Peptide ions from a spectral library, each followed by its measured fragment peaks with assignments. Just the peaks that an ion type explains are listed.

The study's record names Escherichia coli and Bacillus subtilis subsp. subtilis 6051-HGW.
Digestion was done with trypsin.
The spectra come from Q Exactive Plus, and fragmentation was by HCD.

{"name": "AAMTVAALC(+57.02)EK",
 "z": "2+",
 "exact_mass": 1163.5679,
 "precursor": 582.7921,
 "mz": [84.081, 86.097, 104.053, 115.087, 129.102, 130.086, 143.082, 147.113, 157.134, 185.129, 205.101, 215.085, 233.096, 256.165, 274.123, 276.155, 286.123, 304.135, 357.160, 375.170, 436.186, 456.226, 502.750, 549.272, 620.310, 691.345, 790.411, 891.459, 1022.496],
 "i": [272, 511, 686, 239, 288, 206, 159, 290, 49, 84, 65, 170, 66, 76, 76, 53, 64, 46, 206, 54, 366, 75, 70, 189, 331, 1000, 402, 368, 55],
 "ann": ["imm. K-NH3", "imm. L/I", "imm. M", "a2", "y1-H2O", "y1-NH3", "b2", "y1", "int(AL-CO)", "int(AL)", "int(MT-CO)", "int(MT-H2O)", "int(MT)", "int(AAL)", "b3", "y2", "int(AMT-H2O)", "int(AMT)", "b4-H2O", "b4", "y3", "b5-H2O", "y9-H2O^2", "y4", "y5", "y6", "y7", "y8", "y9"]}
Probability correct: 0.99

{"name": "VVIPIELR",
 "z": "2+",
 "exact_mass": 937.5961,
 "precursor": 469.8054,
 "mz": [70.066, 72.081, 84.045, 86.097, 158.093, 171.149, 175.119, 183.149, 199.144, 211.144, 288.203, 312.229, 314.194, 340.186, 370.737, 417.244, 530.333, 610.356, 627.382, 740.465],
 "i": [106, 478, 22, 630, 13, 820, 105, 74, 1000, 65, 162, 57, 572, 53, 66, 85, 82, 21, 994, 142],
 "ann": ["imm. P", "imm. V", "imm. E-H2O", "imm. L/I", "y1-NH3", "a2", "y1", "int(IP-CO)", "b2", "int(IP)", "y2", "b3", "y5^2", "int(PIE)", "y6^2", "y3", "y4", "y5-NH3", "y5", "y6"]}
Probability correct: 0.99

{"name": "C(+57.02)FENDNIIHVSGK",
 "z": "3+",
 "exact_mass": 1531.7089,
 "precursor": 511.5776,
 "mz": [110.072, 120.081, 129.103, 130.087, 133.043, 147.113, 204.135, 264.151, 280.111, 291.167, 308.105, 390.234, 437.149, 527.295, 640.380, 753.461],
 "i": [593, 525, 543, 339, 384, 370, 157, 122, 1000, 390, 88, 261, 95, 635, 541, 105],
 "ann": ["imm. H", "imm. F", "y1-H2O", "y1-NH3", "a1", "y1", "y2", "y5^2", "a2", "y3", "b2", "y4", "b3", "y5", "y6", "y7"]}
Probability correct: 0.99

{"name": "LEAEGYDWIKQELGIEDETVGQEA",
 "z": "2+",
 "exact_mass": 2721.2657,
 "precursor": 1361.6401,
 "mz": [201.087, 215.140, 219.097, 258.107, 285.155, 314.167, 315.130, 329.146, 330.132, 347.157, 404.175, 503.245, 778.327, 964.407, 1077.491, 1151.055, 1333.636, 1462.680, 1575.764, 1632.770, 1645.791, 1745.871, 2319.078],
 "i": [1000, 195, 197, 302, 243, 201, 865, 357, 211, 228, 223, 781, 271, 276, 418, 255, 228, 989, 961, 239, 378, 807, 327],
 "ann": ["y2-H2O", "a2", "y2", "int(QE)", "int(VGQ)", "b3", "int(GQE)", "y3-H2O", "y3-NH3", "y3", "y4", "y5", "b7", "b8", "b9", "b20-H2O^2", "b11", "b12", "b13", "b14", "y15", "b15", "b20"]}
Probability correct: 0.99

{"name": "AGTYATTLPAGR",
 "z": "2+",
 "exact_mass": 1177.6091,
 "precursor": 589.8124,
 "mz": [86.097, 136.076, 158.092, 175.119, 212.103, 265.119, 400.230, 513.313, 614.357, 715.414, 786.441, 949.510],
 "i": [563, 596, 145, 226, 145, 141, 659, 193, 265, 1000, 793, 148],
 "ann": ["imm. L/I", "imm. Y", "y1-NH3", "y1", "b3-H2O", "int(TY)", "y4", "y5", "y6", "y7", "y8", "y9"]}
Probability correct: 0.99